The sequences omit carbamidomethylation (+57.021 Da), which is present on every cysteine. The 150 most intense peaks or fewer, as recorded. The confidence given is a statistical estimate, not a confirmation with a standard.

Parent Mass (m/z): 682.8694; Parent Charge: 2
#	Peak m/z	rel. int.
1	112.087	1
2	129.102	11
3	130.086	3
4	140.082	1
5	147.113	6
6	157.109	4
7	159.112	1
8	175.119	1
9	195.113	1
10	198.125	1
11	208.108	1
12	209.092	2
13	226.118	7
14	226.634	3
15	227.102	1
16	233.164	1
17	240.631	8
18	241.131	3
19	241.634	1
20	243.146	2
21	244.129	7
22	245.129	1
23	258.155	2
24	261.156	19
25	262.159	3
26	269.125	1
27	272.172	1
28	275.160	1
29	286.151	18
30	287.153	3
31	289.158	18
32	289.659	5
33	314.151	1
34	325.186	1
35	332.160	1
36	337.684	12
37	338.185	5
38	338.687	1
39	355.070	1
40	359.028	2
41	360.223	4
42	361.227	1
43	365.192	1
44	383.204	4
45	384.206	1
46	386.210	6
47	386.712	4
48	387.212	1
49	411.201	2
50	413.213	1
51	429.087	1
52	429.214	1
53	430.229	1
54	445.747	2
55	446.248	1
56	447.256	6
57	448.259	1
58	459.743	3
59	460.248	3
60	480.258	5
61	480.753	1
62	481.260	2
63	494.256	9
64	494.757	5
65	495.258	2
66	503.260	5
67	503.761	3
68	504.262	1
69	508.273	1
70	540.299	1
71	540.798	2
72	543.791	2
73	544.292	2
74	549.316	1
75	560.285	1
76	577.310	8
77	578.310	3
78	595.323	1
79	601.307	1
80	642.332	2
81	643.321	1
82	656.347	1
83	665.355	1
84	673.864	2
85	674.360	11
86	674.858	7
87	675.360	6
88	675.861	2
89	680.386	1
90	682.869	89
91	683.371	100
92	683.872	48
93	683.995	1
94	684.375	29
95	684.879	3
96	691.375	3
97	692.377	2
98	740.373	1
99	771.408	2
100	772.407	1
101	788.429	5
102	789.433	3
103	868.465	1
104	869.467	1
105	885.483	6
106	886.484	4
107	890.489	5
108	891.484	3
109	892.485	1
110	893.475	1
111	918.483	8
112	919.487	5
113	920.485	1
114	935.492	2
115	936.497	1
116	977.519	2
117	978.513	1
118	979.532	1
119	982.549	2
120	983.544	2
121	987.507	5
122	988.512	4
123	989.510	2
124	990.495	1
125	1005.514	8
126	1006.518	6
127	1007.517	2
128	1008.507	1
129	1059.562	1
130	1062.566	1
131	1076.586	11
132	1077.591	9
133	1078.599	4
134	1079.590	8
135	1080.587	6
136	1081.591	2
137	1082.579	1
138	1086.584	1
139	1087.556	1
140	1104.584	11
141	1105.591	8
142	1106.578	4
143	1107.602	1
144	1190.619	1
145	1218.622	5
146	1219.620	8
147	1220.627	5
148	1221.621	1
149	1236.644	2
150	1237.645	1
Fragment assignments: 147.113 -> y1, 261.156 -> y2, 360.223 -> y3, 447.256 -> y4, 691.375 -> y6, 788.429 -> y7, 885.483 -> y8, 1079.590 -> y10, 540.299 -> y10^2+, 286.151 -> b2, 383.204 -> b3, 480.258 -> b4, 577.310 -> b5, 674.360 -> b6, 337.684 -> b6^2+, 771.408 -> b7, 386.210 -> b7^2+, 918.483 -> b8, 459.743 -> b8^2+, 1005.514 -> b9, 503.260 -> b9^2+, 1104.584 -> b10, 1218.622 -> b11, 129.102 -> y1-H2O, 130.086 -> y1-NH3, 243.146 -> y2-H2O, 244.129 -> y2-NH3, 430.229 -> y4-NH3, 1062.566 -> y10-NH3, 1190.619 -> y11-H2O, 269.125 -> b2-NH3, 365.192 -> b3-H2O, 560.285 -> b5-NH3, 656.347 -> b6-H2O, 987.507 -> b9-H2O, 494.256 -> b9-H2O^2+, 1087.556 -> b10-NH3, 543.791 -> b10-H2O^2+, 601.307 -> b11-NH3^2+, 258.155 -> a2, 549.316 -> a5, 890.489 -> a8, 977.519 -> a9, 1076.586 -> a10, 673.864 -> p-H2O^2+, 682.869 -> p^2+, 195.113 -> int PP, 209.092 -> int EP-H2O, 227.102 -> int EP, 245.129 -> int PF, 314.151 -> int PFS-H2O, 332.160 -> int PFS, 429.214 -> int PPFS, 112.087 -> Imm-R-NH3, 262.159 -> y2 M+1, 287.153 -> b2 M+1, 338.185 -> b6^2+ M+1, 338.687 -> b6^2+ M+2, 361.227 -> y3 M+1, 384.206 -> b3 M+1, 386.712 -> b7^2+ M+1, 387.212 -> b7^2+ M+2, 448.259 -> y4 M+1, 460.248 -> b8^2+ M+1, 481.260 -> b4 M+1, 494.757 -> b9-H2O^2+ M+1, 495.258 -> b9-H2O^2+ M+2, 503.761 -> b9^2+ M+1, 504.262 -> b9^2+ M+2, 544.292 -> b10-H2O^2+ M+1, 578.310 -> b5 M+1, 675.360 -> b6 M+1, 683.371 -> p^2+ M+1, 683.872 -> p^2+ M+2, 684.375 -> p^2+ M+3, 692.377 -> y6 M+1, 772.407 -> b7 M+1, 789.433 -> y7 M+1, 886.484 -> y8 M+1, 891.484 -> a8 M+1, 892.485 -> a8 M+2, 919.487 -> b8 M+1, 920.485 -> b8 M+2, 988.512 -> b9-H2O M+1, 989.510 -> b9-H2O M+2, 1006.518 -> b9 M+1, 1007.517 -> b9 M+2, 1077.591 -> a10 M+1, 1078.599 -> a10 M+2, 1080.587 -> y10 M+1, 1081.591 -> y10 M+2, 1105.591 -> b10 M+1
Peptide: REPPPPPFSVNK - 0.99
Modified residues: none
Calculated monoisotopic mass: 1363.7248 Da
Precursor mass error: -0.4 ppm
Cleavages seen: 10 of 11

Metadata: The sample derives from Homo sapiens. Which fragmentation method? HCD.